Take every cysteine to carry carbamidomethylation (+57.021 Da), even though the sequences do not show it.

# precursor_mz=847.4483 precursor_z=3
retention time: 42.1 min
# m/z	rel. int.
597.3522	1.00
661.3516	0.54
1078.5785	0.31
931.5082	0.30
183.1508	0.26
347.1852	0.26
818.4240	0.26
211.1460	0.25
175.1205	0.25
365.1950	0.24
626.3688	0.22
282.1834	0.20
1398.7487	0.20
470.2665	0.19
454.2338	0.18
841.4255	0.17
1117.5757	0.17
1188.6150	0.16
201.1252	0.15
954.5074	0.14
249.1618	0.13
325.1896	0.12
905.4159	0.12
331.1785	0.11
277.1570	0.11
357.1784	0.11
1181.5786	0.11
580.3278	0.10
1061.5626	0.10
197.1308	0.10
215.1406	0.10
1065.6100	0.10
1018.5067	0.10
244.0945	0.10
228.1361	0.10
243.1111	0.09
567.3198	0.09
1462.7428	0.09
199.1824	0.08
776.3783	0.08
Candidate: NLHPLNELFPLAYIEDPKM(ox)NR (near certain)
Elemental formula: C115H178N30O33S | Error: +13.3 ppm | Share of listed intensity explained: 86% | Cleavages seen: 11 of 20 | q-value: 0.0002 | Residues whose order the peaks leave open: N1-L2, P4-E7, P10-A12, P17-N20
Peak identities: 175.12 y1, 183.15 int PL-CO, 211.15 int PL, 228.14 b2, 244.09 int NE, 249.16 int YI-CO, 277.16 int YI, 282.18 int PLA, 325.19 int PLN, 331.18 y5²⁺, 347.19 b3-H2O, 357.18 int LNE, 365.20 b3, 454.23 int PLNE, 470.27 int LNEL, 567.32 int PLNEL, 597.35 y5-CH4SO, 661.35 y5, 776.38 y6, 818.42 b7, 841.43 y7-CH4SO, 905.42 y7, 931.51 b8, 954.51 y8-CH4SO, 1018.51 y8, 1078.58 b9, 1117.58 b19-H2O²⁺, 1181.58 y9, 1188.62 y10-CH4SO, 1398.75 y12-CH4SO, 1462.74 y12

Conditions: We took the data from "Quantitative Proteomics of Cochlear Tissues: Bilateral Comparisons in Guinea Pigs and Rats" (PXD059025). The study covers Rattus norvegicus and Cavia porcellus. The sample: run type: fraction series; material: cochlea (whole tissue); health: healthy; extract: SDS-PAGE in-gel trypsin digest; fraction: gel slice 2. The protein sample was treated with trypsin for digestion. Fragmentation was carried out by HCD, with Q Exactive as the instrument.